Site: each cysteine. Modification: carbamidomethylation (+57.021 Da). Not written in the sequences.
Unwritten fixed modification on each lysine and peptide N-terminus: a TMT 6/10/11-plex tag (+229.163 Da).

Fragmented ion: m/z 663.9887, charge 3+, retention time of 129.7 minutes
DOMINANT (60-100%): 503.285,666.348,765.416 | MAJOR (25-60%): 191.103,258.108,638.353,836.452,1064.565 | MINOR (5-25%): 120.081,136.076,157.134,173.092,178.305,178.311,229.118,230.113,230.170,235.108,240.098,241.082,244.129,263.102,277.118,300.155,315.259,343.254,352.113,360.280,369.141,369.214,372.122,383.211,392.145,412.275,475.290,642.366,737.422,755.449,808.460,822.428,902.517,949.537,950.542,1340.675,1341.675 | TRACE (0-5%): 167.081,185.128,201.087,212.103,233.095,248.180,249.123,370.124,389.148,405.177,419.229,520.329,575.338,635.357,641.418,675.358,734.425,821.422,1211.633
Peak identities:
- imm(F), 120.08
- imm(Y), 136.08
- AL-CO internal, 157.13
- y2-H2O+, 173.09
- AL internal, 185.13
- y2+, 191.10
- LD internal, 229.12
- EQ-CO internal, 230.11
- intact tag, 230.17
- DF-CO internal, 235.11
- EQ-H2O internal, 240.10
- y3-H2O+, 244.13
- FE-CO internal, 249.12
- EQ internal, 258.11
- DF internal, 263.10
- FE internal, 277.12
- ALD internal, 300.16
- a1+, 315.26
- b1+, 343.25
- QEM internal, 389.15
- DFE internal, 392.15
- FEQ internal, 405.18
- a2+, 475.29
- b2+, 503.29
- a3+, 638.35
- b3+, 666.35
- a4+, 737.42
- b4+, 765.42
- a5+, 808.46
- b5+, 836.45
- b6+, 949.54
- b6+ M+1, 950.54
- b7+, 1064.57
- b8+, 1211.63
- b9+, 1340.68
- b9+ M+1, 1341.68
Proposed peptide: LCYVALDFEQEMATA
Estimated probability: 99%
Other candidates: none close
Modifications: only the fixed ones
Chemical formula: C85[13C]4H137N18[15N]O28S2
Calculated mass: 1988.9426 Da
Precursor mass error: +0.8 ppm
Explained intensity: 81%
Residues whose order the peaks leave open: Q10-A13, T14-A15

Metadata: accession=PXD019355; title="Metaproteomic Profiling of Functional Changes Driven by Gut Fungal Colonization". Organism(s): Mus musculus. Sample conditions: material: jejunal tissue. Enzyme used for proteolysis: trypsin. Fragmentation: HCD; instrument: Orbitrap Fusion Lumos.